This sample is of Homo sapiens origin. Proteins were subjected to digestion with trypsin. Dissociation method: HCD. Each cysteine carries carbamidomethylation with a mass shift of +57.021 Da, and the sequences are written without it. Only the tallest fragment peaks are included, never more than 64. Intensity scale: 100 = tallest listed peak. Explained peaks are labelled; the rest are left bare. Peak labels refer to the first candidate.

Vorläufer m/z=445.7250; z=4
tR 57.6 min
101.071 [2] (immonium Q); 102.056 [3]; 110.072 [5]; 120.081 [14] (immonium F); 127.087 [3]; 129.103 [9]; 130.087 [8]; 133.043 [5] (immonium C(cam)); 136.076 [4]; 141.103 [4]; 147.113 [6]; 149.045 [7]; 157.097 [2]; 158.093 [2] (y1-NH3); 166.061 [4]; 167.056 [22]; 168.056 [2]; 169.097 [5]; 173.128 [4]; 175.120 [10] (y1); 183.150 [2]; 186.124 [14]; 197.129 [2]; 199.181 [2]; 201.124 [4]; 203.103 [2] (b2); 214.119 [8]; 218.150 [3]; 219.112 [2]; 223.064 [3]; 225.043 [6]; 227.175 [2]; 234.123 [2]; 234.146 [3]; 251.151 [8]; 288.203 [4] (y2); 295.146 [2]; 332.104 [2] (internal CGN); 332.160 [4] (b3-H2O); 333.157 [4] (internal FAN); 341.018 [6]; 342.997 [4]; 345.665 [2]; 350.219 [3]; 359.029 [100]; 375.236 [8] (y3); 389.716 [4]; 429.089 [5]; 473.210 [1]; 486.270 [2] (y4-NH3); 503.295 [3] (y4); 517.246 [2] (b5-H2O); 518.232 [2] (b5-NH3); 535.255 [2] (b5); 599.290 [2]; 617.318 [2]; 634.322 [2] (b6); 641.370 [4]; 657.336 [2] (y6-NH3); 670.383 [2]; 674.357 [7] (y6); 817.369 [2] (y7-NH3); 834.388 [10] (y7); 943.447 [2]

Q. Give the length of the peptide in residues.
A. It has 16 residues.

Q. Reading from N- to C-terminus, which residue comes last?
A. It is arginine (R).

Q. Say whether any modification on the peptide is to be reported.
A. No, there is none to report.

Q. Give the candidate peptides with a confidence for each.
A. TTFANVVNVCGNQSIR (confidence 0.99)

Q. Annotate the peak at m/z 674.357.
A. m/z 674.357: y6, the last 6 residues (GNQSIR), charge 1+.